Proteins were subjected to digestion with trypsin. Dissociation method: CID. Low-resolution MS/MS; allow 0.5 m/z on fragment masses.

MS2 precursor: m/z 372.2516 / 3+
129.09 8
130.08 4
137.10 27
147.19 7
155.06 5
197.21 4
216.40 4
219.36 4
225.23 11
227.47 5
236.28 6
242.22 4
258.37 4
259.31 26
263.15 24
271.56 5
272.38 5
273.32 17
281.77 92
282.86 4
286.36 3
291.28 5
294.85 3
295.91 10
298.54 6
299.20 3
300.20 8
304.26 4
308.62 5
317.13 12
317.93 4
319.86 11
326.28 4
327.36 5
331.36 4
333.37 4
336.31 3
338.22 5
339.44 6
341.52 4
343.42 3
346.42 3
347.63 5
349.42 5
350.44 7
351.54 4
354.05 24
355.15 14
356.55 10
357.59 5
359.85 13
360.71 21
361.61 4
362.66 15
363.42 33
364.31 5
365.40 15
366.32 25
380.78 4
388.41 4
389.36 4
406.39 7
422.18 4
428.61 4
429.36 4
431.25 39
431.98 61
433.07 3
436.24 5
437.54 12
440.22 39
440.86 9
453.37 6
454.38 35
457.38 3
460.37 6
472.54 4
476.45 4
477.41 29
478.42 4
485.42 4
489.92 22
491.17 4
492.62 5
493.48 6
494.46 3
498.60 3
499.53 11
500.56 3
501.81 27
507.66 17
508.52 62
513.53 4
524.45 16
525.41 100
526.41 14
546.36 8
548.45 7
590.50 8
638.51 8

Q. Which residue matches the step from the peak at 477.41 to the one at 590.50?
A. Spacing 113.09 -> leucine or isoleucine (L/I), residue mass 113.08.

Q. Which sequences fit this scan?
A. VK[Label:13C(6)15N(2)]QLLAYK[Label:13C(6)15N(2)]K[Label:13C(6)15N(2)] - 99%

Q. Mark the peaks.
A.
b2: 236.28
y4^2: 263.15
y2-18: 273.32
y2: 291.28
b5^2: 295.91
y5^2: 319.86
precursor-18^3: 366.32
y7^2: 440.22
y3: 454.38
b4: 477.41
b4+i: 478.42
y8^2: 508.52
y4: 525.41
y4+i: 526.41
b5: 590.50
y5: 638.51

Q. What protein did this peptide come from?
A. Large ribosomal subunit protein bL35 (rpmI, A6QHL3), residues 58 to 66.